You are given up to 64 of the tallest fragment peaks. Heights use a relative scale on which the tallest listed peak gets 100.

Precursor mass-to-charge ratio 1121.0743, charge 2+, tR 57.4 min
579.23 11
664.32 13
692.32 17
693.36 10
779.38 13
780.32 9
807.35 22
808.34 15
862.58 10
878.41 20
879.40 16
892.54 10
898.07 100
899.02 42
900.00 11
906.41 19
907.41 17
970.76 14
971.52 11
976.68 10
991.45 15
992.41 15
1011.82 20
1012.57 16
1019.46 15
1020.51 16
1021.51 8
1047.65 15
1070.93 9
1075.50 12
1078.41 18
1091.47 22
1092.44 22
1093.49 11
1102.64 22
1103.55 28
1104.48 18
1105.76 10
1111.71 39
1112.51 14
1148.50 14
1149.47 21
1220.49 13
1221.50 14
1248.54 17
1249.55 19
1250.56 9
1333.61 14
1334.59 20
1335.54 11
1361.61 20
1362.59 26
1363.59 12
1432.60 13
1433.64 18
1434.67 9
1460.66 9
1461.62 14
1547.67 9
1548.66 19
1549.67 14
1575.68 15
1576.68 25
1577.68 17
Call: EVITTK[Label:13C(6)15N(2)]QEQM[Oxidation]HVTHEQIR[Label:13C(6)15N(4)] - doubtful or NLYRDVMQETFRNLASVGK - doubtful
The fragments do not clearly separate these candidates.
Observed mass: 2240.134 Da
Labelled peaks (first sequence):
- y5, 692.32
- y5 iso1, 693.36
- y7, 892.54
- b9-H2O or y17-H2O^2, 1047.65
- p-H2O^2, 1111.71
- y11, 1433.64
- y11 iso1, 1434.67

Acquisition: Sample: Homo sapiens. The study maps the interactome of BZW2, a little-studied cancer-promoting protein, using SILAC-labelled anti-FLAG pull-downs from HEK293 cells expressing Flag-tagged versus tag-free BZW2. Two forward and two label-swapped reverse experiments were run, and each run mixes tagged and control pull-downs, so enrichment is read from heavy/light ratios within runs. Sample details: strain: HEK293; material: cells; genotype: stable BZW2 expression; extract: anti-FLAG immunoprecipitation. The digest was prepared with trypsin. These are CID spectra acquired on Orbitrap Fusion. MS2 resolution: low (0.5 m/z tolerance).